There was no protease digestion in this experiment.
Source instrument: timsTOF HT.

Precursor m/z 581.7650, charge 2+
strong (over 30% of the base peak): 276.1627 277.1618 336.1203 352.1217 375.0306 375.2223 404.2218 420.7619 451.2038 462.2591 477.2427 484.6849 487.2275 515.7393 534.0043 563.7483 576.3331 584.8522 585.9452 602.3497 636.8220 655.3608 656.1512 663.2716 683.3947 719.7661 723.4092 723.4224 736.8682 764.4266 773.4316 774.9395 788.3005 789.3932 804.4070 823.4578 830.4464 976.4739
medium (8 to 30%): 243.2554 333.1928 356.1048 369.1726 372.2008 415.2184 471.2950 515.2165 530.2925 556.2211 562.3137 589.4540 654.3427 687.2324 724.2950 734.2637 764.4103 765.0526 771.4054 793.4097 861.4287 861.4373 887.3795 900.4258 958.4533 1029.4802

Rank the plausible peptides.
  DADGGGDISVKE	very strong

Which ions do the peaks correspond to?
976.47 (y(10)+) | 804.41 (y(8)+) | 462.26 (y(4)+) | 515.74 (y(11)-NH3++) | 375.22 (y(3)+) | 788.30 (b(9)+) | 887.38 (b(10)+) | 958.45 (y(10)-H2O+) | 1029.48 (y(11)-H2O+) | 861.43 (y(9)+)

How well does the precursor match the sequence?
With a calculated m/z of 581.7648, the error comes to +0.4 ppm.